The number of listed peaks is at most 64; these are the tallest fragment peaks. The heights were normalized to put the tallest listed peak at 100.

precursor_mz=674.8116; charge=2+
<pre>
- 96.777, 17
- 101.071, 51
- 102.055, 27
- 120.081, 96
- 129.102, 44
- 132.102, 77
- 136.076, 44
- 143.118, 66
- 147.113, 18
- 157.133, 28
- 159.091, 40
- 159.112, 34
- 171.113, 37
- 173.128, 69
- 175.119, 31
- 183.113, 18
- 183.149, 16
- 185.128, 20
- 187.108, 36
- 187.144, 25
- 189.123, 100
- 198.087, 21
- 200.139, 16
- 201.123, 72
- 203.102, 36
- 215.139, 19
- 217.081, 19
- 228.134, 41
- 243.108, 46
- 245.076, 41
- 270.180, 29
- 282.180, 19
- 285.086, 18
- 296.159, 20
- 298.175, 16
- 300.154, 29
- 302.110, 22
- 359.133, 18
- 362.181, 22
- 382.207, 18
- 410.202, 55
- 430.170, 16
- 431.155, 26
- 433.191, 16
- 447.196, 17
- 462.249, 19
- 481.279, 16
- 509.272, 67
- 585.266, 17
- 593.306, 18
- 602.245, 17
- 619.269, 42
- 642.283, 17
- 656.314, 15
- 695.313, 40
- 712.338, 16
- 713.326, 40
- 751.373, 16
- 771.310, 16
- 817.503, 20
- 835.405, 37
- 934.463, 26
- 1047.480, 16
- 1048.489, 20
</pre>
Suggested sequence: AGNFGPSVWDEGL [0.99]
Termini: one end was not made by the enzyme; Residues the ladder does not order: A1-N3, F4-G5, P6-V8, D10-E11
Identified fragments:
189.123 → y2
120.081 → immonium F
132.102 → y1
101.071 → a2
243.108 → b3
619.269 → y5
713.326 → b8-NH3
159.091 → immonium W
171.113 → y2-H2O
300.154 → y3-H2O
102.055 → immonium E
431.155 → WDE internal
585.266 → PSVWD internal
447.196 → b5
430.170 → b5-NH3
433.191 → y4
712.338 → b8-H2O

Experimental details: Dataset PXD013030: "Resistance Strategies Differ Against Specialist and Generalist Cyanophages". Recorded for this sample: organism: Synechococcus; treatment: cyanophage infection. Digest: trypsin. Acquisition: HCD on Q Exactive.